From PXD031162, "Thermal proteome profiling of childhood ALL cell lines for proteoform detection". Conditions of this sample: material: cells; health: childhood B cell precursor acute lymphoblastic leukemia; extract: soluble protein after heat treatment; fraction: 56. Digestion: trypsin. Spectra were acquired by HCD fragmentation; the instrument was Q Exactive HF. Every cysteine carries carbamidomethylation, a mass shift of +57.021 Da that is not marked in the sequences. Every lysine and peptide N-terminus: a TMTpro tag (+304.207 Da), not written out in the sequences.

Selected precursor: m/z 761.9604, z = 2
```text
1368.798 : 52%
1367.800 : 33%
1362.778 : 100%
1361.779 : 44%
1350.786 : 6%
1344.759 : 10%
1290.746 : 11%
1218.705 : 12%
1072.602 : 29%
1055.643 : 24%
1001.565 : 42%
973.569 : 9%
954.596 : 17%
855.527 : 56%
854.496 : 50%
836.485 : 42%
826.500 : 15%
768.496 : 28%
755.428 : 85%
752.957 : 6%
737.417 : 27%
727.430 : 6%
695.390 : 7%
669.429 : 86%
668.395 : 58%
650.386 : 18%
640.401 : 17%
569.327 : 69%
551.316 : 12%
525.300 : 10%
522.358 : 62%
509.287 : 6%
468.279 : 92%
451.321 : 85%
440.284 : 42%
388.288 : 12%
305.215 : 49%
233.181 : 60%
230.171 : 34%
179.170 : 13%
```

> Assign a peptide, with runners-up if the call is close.
YTVSVFAK (confidence 99%)

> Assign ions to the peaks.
{"tag ion": 305.215, "a1": 440.284, "y1": 451.321, "b1": 468.279, "y2": 522.358, "b2-H2O": 551.316, "b2": 569.327, "a3": 640.401, "b3-H2O": 650.386, "b3": 668.395, "y3": 669.429, "a4": 727.430, "b4-H2O": 737.417, "precursor-H2O²⁺": 752.957, "b4": 755.428, "y4": 768.496, "a5": 826.500, "b5-H2O": 836.485, "b5": 854.496, "y5": 855.527, "y6": 954.596, "a6": 973.569, "b6": 1001.565, "y7": 1055.643, "b7": 1072.602}

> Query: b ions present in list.
b1, b2, b3, b4, b5, b6 and b7.

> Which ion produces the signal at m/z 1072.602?
The ion b7 accounts for m/z 1072.602: the first 7 residues (YTVSVFA), charge 1+.